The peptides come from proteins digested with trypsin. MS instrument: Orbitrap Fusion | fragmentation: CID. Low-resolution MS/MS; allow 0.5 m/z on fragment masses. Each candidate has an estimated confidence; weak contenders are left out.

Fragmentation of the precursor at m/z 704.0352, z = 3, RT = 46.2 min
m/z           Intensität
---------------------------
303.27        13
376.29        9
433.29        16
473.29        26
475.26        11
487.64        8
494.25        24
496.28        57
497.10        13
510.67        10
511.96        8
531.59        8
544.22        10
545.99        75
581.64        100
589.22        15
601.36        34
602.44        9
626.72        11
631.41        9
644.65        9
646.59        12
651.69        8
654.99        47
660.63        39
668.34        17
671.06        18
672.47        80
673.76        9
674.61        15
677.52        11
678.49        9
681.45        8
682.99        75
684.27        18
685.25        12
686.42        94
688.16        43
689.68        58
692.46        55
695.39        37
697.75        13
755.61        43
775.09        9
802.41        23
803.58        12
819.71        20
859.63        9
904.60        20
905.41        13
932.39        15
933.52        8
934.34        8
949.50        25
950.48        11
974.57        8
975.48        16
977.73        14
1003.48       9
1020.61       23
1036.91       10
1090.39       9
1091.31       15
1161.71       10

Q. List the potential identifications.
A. [+229.1629]-YTPSQQGVAFNSGAK[+42.0106]QR
Probability correct: 99%

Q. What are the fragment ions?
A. y2 at 303.27, y3 at 473.29, y4 at 544.22, y5 at 601.36, y7 at 802.41, y8 at 949.50, y8++ at 475.26, y9 at 1020.61, y9++ at 510.67, y16++ at 859.63, b2 at 494.25, b7++ at 496.28, b8++ at 545.99, b9 at 1161.71, b9++ at 581.64, b10++ at 654.99, b12++ at 755.61, b14++ at 819.71, b15++ at 904.60, y9-NH3 at 1003.48, b7-NH3 at 974.57, b13-H2O++ at 775.09, y5 iso1 at 602.44, y7 iso1 at 803.58, y8 iso1 at 950.48

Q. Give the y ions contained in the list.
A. y2, y3, y4, y5, y7, y8, y9 and y16.

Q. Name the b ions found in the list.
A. b2, b7, b8, b9, b10, b12, b14 and b15.